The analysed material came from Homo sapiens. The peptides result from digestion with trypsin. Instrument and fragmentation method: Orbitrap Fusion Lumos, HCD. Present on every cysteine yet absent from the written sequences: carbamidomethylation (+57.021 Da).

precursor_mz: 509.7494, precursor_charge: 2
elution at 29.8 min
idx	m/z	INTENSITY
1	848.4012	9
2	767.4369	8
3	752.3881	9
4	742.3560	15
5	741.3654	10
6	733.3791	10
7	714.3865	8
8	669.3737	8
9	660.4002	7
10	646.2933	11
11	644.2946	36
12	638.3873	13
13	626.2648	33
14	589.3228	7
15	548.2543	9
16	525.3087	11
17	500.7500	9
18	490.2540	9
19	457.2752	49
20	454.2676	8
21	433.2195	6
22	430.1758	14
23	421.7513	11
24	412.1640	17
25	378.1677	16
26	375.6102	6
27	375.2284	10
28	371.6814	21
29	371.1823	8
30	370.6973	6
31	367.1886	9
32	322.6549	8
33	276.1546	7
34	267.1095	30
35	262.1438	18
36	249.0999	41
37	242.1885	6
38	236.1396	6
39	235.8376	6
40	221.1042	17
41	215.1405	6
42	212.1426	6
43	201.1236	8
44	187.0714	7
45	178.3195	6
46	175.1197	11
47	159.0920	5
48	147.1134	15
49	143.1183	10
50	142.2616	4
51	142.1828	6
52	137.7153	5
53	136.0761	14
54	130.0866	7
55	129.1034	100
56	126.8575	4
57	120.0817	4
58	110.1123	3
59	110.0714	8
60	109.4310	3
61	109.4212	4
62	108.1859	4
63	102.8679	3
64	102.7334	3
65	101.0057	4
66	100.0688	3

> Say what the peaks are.
y2 +KD	262.1438
y3 +L	375.2284
y4 +D	490.2540
y5 +V	589.3228
y6 +Y	752.3881
b2 +EH	267.1095
b3 +Y	430.1758
b2-H2O	249.0999
b3-H2O	412.1640
b5-H2O	626.2648
int. YVD	378.1677
immonium H	110.0714
immonium Y	136.0761

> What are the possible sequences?
EHYVDLKD, 99%